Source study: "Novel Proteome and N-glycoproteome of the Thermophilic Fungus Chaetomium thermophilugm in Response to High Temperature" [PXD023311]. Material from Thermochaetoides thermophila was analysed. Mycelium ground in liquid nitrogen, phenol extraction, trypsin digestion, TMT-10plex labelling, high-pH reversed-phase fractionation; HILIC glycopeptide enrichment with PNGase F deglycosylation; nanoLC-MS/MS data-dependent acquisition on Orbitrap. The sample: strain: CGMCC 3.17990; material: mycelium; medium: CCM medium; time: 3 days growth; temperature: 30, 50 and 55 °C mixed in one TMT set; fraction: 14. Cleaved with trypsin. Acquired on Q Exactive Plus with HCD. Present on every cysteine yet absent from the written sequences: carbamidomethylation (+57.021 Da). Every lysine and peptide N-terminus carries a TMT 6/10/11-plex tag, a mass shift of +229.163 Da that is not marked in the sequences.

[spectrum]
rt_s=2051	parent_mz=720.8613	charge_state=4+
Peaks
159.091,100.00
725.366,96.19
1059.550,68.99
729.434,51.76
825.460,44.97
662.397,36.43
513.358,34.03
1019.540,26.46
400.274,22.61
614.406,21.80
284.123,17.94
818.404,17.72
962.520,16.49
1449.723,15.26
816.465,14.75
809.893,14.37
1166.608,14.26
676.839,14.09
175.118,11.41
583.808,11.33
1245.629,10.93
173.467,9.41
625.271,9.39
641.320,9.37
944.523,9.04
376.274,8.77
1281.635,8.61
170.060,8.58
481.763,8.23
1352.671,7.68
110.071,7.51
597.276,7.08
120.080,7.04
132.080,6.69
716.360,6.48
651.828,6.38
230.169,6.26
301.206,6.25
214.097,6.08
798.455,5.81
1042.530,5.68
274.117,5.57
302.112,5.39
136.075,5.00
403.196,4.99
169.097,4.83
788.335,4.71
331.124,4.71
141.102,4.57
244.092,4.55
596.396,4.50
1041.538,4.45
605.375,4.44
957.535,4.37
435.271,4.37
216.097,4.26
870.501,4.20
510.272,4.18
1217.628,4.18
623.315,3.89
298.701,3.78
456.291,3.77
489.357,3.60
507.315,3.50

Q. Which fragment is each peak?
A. Imm-H = 110.071, Imm-F = 120.080, Imm-Y = 136.075, int. PA-CO = 141.102, Imm-W = 159.091, int. PA = 169.097, y1+ = 175.118, int. SQ = 216.097, whole tag = 230.169, int. QD = 244.092, int. DW-CO = 274.117, int. PAD = 284.123, b1+ = 301.206, int. DW = 302.112, int. DSQ = 331.124, b2+ = 400.274, y3+ = 435.271, y8++ = 481.763, y9++ = 510.272, b3+ = 513.358, y10++ = 583.808, b4-H2O+ = 596.396, y5+ = 605.375, b4+ = 614.406, int. PADFGH = 625.271, y11++ = 641.320, y6+ = 662.397, y12++ = 676.839, p-H2O++++ = 716.360, y13++ = 725.366, b5+ = 729.434, b6-H2O+ = 798.455, y14-NH3++ = 809.893, b6+ = 816.465, y14++ = 818.404, y7+ = 825.460, b7+ = 944.523, y8+ = 962.520, y9+ = 1019.540, b8-H2O+ = 1041.538, b8-NH3+ = 1042.530, b8+ = 1059.550, y10+ = 1166.608, a9+ = 1217.628, b9+ = 1245.629, y11+ = 1281.635, y12+ = 1352.671, y13+ = 1449.723

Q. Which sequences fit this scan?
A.
1) AVLTDSQDWWPADFGHYGGLFIR | 0.99

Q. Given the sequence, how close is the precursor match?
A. Against the calculated m/z of 720.8631, the error is -2.5 ppm.

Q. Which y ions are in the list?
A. y1, y3, y5, y6, y7, y8, y9, y10, y11, y12, y13 and y14.

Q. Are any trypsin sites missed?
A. Missed sites: 0.